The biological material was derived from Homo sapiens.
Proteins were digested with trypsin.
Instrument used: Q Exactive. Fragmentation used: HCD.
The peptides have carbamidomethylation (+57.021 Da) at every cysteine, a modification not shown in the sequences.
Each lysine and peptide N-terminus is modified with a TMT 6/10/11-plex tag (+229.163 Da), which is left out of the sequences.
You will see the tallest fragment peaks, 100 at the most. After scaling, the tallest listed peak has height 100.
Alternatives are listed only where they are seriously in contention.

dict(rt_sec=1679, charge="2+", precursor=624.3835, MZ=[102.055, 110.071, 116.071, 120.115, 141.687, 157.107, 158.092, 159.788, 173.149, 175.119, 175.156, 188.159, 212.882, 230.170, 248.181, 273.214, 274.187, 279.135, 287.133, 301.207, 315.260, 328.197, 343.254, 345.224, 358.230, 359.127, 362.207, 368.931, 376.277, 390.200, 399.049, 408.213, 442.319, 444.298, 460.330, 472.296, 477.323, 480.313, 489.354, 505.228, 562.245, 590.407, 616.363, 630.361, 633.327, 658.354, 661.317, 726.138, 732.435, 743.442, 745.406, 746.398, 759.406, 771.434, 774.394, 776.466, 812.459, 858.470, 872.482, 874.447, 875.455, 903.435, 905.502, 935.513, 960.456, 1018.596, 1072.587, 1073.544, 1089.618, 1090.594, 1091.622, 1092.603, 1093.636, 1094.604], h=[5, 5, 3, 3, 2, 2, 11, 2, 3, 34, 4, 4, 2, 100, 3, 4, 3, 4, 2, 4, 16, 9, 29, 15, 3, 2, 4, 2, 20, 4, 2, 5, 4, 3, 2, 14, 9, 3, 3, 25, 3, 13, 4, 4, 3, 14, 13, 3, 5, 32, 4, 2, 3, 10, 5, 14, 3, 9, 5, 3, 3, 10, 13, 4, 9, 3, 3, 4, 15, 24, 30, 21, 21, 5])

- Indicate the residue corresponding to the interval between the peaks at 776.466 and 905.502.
  A difference of 129.036 is observed; it matches glutamate (E), residue mass 129.043.

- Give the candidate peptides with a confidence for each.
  {"LEGELTK": "90%"}

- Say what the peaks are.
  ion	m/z
cleaved tag	230.17
a5	743.44
b1	343.25
y1	376.28
a1	315.26
b4	658.35
y5	776.47
b2	472.30
y3	590.41
y6	905.50
b5	771.43
y2	477.32
E immonium	102.06
b6	872.48
a4	630.36
a2	444.30

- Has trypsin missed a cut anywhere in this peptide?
  No site was missed.